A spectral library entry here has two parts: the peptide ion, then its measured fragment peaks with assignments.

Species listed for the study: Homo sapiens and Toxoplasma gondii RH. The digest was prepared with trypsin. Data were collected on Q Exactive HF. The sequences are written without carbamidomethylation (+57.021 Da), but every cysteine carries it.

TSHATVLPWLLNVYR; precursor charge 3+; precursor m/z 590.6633
{120.08, 110}
{136.08, 29} immonium Y
{175.12, 60} y_1
{185.16, 29}
{187.14, 46}
{201.12, 163} TV internal
{215.14, 74}
{227.18, 31} LL internal
{229.12, 84}
{233.17, 77}
{235.11, 41}
{240.10, 28}
{261.16, 105}
{263.10, 69}
{284.14, 95} PW internal
{298.14, 36}
{312.15, 58}
{326.15, 35} b_3
{330.17, 216}
{332.19, 93}
{338.18, 32} y_2
{344.20, 47}
{362.21, 55}
{364.15, 40}
{376.19, 64}
{394.70, 28}
{398.23, 47}
{425.18, 29}
{437.25, 32} y_3
{443.26, 36}
{445.25, 41}
{459.22, 133}
{477.24, 44}
{480.22, 116} b_5-H2O
{491.23, 45}
{498.23, 91} b_5
{501.26, 43}
{501.75, 53}
{520.90, 38}
{534.27, 47} y_4-NH3
{551.30, 457} y_4
{565.27, 49}
{571.29, 382}
{579.29, 333} b_6-H2O
{597.30, 268} b_6
{647.35, 90} y_5-NH3
{664.38, 1000} y_5
{673.35, 85}
{682.38, 118}
{692.37, 173} b_7-H2O
{710.39, 508} b_7
{754.33, 78}
{767.39, 143}
{777.46, 945} y_6
{825.50, 89}
{832.46, 523}
{838.38, 106}
{856.42, 83}
{904.45, 102}
{963.54, 679} y_7
{994.53, 135}
{1001.51, 844}
{1060.59, 447} y_8
{1117.58, 404}
Probability: 99%

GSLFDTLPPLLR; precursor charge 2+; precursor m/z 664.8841
{110.07, 29}
{120.08, 125} immonium F
{127.09, 20}
{129.10, 40}
{130.07, 42}
{130.09, 16}
{136.08, 50}
{143.12, 13}
{147.11, 25}
{155.08, 25}
{157.13, 15}
{159.09, 33}
{170.06, 13}
{171.11, 12}
{173.13, 20} SL-CO internal
{175.12, 83} y_1
{201.12, 37} SL internal
{207.11, 21}
{215.14, 18} TL internal
{219.15, 15}
{234.15, 17}
{235.11, 23} FD-CO internal
{240.13, 83} b_3-H2O
{242.15, 14}
{244.17, 15}
{245.13, 17}
{258.15, 32} b_3
{261.16, 21} LF internal
{263.11, 17} FD internal
{277.12, 17}
{284.12, 68}
{288.20, 17} y_2
{310.21, 19}
{313.19, 19}
{359.03, 22}
{388.23, 36}
{402.24, 27}
{414.08, 26}
{416.26, 29}
{459.27, 83}
{492.70, 38}
{495.24, 47}
{517.27, 45}
{551.73, 39}
{570.30, 86}
{578.37, 89} y_5-NH3
{588.31, 75}
{595.39, 1000} y_5
{630.36, 101}
{675.34, 157}
{708.48, 106} y_6
{786.37, 121}
{809.52, 354} y_7
{834.57, 120}
{861.40, 319}
{864.45, 90}
{924.55, 919} y_8
{1071.62, 401} y_9
Probability: 99%

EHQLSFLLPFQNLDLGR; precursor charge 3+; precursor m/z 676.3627
{110.07, 25} immonium H
{120.08, 97} immonium F
{129.10, 55}
{130.09, 17}
{136.08, 35}
{143.12, 12} LG-CO internal
{147.11, 33}
{157.13, 17}
{171.11, 15} LG internal
{173.13, 39}
{175.12, 52} y_1
{187.11, 17}
{197.13, 22}
{199.07, 15}
{199.18, 84} LL-CO internal
{204.14, 18}
{211.14, 19} LP internal
{212.10, 14}
{213.16, 12}
{215.10, 12}
{215.14, 20}
{217.13, 31} PF-CO internal
{227.18, 38} LL internal
{228.13, 26} NL internal
{229.12, 14} LD internal
{233.17, 16}
{240.13, 16}
{242.15, 27} QL internal
{243.13, 20}
{245.13, 26} PF internal
{260.20, 19}
{267.11, 21} b_2
{296.20, 16}
{312.15, 22}
{320.12, 46}
{325.19, 27}
{345.22, 69} y_3
{395.17, 49} b_3
{460.25, 36} y_4
{483.44, 36}
{545.30, 46}
{549.30, 150}
{559.27, 54}
{635.33, 166}
{638.31, 58}
{662.38, 136}
{687.38, 143} y_6
{693.39, 106}
{695.36, 52}
{724.34, 162} b_6-H2O
{735.36, 131}
{742.35, 155} b_6
{764.43, 74}
{795.37, 111}
{798.42, 128} y_7-NH3
{815.44, 189} y_7
{831.45, 219}
{855.43, 185} b_7
{920.97, 106}
{962.50, 421} y_8
{1024.53, 292}
{1059.57, 1000} y_9
{1108.59, 138}
{1115.52, 134}
Probability: 99%